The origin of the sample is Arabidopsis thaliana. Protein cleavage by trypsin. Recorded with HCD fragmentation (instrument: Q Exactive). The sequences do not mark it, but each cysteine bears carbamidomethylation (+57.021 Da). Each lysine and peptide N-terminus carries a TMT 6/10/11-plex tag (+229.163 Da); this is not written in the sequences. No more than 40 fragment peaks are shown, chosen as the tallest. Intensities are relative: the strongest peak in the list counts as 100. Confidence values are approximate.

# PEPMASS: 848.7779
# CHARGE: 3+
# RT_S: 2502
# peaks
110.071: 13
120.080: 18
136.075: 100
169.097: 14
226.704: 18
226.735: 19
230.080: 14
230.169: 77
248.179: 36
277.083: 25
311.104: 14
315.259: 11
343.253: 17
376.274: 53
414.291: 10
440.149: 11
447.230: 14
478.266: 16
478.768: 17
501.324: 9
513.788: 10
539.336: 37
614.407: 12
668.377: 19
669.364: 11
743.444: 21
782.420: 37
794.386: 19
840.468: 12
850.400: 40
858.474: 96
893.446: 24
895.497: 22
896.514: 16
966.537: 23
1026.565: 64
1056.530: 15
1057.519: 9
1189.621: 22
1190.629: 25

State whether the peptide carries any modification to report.
Yes. What should be reported: oxidation on M10.

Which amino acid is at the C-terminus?
Residue: lysine (K).

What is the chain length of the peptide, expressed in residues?
Residues: 18.

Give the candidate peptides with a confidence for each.
LASLEDPAYM[Oxidation]ELALNEYK
Confidence: 0.99
Not ruled out: nothing close

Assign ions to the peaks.
immonium Y = 136.075 | b(6) = 858.474 | tag ion = 230.169 | b(8) = 1026.565 | y(1) = 376.274 | y(4) = 782.420 | y(2) = 539.336 | int M[Oxidation]E = 277.083 | b(9) 13C = 1190.629 | y(6) = 966.537 | b(9) = 1189.621 | y(5) = 895.497 | b(5) = 743.444 | y(3) = 668.377 | b(1) = 343.253 | y(5) 13C = 896.514 | int PA = 169.097 | int YM[Oxidation] = 311.104 | b(4) = 614.407 | b(6)-H2O = 840.468 | int YM[Oxidation]E = 440.149 | a(1) = 315.259 | b(2) = 414.291 | y(16)-NH3++ = 1057.519 | b(3) = 501.324

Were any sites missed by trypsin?
None.